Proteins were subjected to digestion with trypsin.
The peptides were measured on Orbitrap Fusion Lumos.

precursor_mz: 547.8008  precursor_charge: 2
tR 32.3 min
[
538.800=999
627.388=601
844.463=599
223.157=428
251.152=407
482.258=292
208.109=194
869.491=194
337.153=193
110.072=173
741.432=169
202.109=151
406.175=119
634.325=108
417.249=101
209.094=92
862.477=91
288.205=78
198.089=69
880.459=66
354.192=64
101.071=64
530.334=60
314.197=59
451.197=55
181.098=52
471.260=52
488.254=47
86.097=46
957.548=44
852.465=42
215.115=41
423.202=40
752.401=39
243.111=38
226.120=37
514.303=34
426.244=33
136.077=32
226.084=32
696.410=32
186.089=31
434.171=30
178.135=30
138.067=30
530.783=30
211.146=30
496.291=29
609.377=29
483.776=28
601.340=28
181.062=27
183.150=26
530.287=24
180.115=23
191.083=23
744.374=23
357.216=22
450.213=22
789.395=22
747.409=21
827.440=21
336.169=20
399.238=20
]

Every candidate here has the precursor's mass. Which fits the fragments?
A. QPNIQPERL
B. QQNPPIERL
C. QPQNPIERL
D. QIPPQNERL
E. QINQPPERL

C. How many b and y ions match? 7 for A, 7 for B, 10 for C, 4 for D and 5 for E.

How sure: very high, 99%
Assignments: 538.800 = parent-H2O(2+) | 627.388 = y5 | 482.258 = b8(2+) | 208.109 = b2-H2O | 869.491 = y7 | 337.153 = b3-NH3 | 741.432 = y6 | 417.249 = y3 | 209.094 = b2-NH3 | 288.205 = y2 | 101.071 = a1 | 530.334 = y4 | 314.197 = y5(2+) | 451.197 = b4-NH3 | 86.097 = imm L/I | 852.465 = y7-NH3 | 215.115 = internal QN-CO | 243.111 = internal QN | 226.120 = b2 | 426.244 = y7-H2O(2+) | 211.146 = internal PI | 496.291 = internal PIER | 609.377 = y5-H2O | 483.776 = y8(2+) | 183.150 = internal PI-CO | 450.213 = b4-H2O | 789.395 = b7-H2O | 336.169 = b3-H2O | 399.238 = y3-H2O